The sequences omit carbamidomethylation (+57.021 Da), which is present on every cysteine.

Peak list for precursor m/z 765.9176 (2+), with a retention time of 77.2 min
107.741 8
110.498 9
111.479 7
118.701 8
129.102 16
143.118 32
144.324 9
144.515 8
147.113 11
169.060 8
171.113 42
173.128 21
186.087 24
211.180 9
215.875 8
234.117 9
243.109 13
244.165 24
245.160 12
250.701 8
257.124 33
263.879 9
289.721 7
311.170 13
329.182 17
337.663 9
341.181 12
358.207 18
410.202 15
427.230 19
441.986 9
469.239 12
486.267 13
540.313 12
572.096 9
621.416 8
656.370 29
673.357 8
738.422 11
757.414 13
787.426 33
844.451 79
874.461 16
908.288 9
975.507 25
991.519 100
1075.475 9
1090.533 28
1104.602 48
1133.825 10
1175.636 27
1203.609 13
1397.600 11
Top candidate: AVGQALFSTGLQNPK (very high, 99%)
Formula: C68H111N19O21
Calculated monoisotopic mass: 1529.8202 Da
Mass error: +0.3 ppm
Share of listed intensity explained: 61%
Cleavages seen: 11 of 14
Source protein: Heme binding protein 2 (HEBP2, A0A671XDL5)
Position in protein: 4-18
Organism: Sparus aurata
Order taken from the database: A1-V2, G3-Q4, G10-L11
Fragment ions: 991.52 -> y_9, 844.45 -> y_8, 1104.60 -> y_10, 171.11 -> b_2, 257.12 -> internal GQA, 143.12 -> a_2, 656.37 -> y_6, 1175.64 -> y_11, 244.17 -> y_2, 186.09 -> internal GQ, 427.23 -> b_5, 358.21 -> y_3, 129.10 -> y_1-18, 410.20 -> b_5-17, 486.27 -> y_4, 757.41 -> y_7, 243.11 -> internal QN, 540.31 -> b_6, 341.18 -> y_3-17, 469.24 -> y_4-17, 147.11 -> y_1
Probable co-eluting peptide: SIQLDTSPSTDVLR (2+), giving 329.18 -> b_3, 787.43 -> y_7, 874.46 -> y_8, 975.51 -> y_9, 1090.53 -> y_10

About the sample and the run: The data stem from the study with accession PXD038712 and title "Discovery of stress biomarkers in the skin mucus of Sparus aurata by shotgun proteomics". Taxonomy: Sparus aurata. The sample: material: skin mucus; treatment: hypoxia. Proteolytic enzyme: trypsin. Instrument | Q Exactive.